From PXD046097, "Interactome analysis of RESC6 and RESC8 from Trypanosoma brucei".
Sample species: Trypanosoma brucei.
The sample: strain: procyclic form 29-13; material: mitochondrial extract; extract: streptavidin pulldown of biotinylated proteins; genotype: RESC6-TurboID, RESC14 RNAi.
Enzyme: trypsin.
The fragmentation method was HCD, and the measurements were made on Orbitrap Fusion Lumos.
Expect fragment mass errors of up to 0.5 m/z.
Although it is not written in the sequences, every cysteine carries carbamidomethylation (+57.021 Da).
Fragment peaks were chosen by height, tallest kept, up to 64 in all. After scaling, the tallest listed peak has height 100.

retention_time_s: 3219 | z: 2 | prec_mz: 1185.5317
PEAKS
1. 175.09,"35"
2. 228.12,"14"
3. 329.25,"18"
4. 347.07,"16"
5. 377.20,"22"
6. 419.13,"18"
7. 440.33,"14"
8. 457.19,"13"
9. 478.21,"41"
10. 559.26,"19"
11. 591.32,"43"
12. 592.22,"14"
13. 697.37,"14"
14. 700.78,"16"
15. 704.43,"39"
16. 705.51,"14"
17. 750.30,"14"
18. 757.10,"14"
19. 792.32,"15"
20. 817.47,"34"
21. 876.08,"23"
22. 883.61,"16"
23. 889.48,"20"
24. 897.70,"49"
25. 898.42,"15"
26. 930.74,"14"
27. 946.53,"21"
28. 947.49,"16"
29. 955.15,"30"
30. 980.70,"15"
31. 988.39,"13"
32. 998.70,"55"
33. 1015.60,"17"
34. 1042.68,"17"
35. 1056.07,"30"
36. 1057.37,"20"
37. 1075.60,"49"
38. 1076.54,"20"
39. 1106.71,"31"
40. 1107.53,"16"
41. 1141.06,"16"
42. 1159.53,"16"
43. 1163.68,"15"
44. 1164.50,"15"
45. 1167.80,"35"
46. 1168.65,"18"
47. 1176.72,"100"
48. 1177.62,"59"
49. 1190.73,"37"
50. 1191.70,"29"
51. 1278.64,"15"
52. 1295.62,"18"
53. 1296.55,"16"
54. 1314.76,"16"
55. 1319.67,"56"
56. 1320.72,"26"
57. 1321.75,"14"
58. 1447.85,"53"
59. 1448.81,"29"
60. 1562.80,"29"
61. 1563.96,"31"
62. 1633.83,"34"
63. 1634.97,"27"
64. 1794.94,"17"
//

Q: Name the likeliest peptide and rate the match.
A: GTTDSDCADKEDEELLLTAMR - very strong

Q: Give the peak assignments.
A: 175.09 (y1), 347.07 (a4), 377.20 (y3), 478.21 (y4), 559.26 (b6-H2O), 591.32 (y5), 592.22 (y5 isotope), 704.43 (y6), 705.51 (y6 isotope), 817.47 (y7), 897.70 (y15^2+), 946.53 (y8), 955.15 (y16^2+), 998.70 (y17^2+), 1056.07 (y18^2+), 1075.60 (y9), 1076.54 (y9 isotope), 1106.71 (y19^2+), 1176.72 (precursor-H2O^2+), 1190.73 (y10), 1191.70 (y10 isotope), 1295.62 (b12), 1296.55 (b12 isotope), 1319.67 (y11), 1320.72 (y11 isotope), 1447.85 (y12), 1448.81 (y12 isotope), 1562.80 (y13), 1563.96 (y13 isotope), 1633.83 (y14), 1634.97 (y14 isotope)

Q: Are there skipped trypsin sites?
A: The missed-cleavage count is 1, with no cut after K10.

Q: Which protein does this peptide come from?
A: Uncharacterized protein (Tb10.26.0440, Q389J4), residues 173 to 193.

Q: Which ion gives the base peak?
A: At m/z 1176.72: precursor-H2O^2+, corresponding to the whole peptide after loss of water.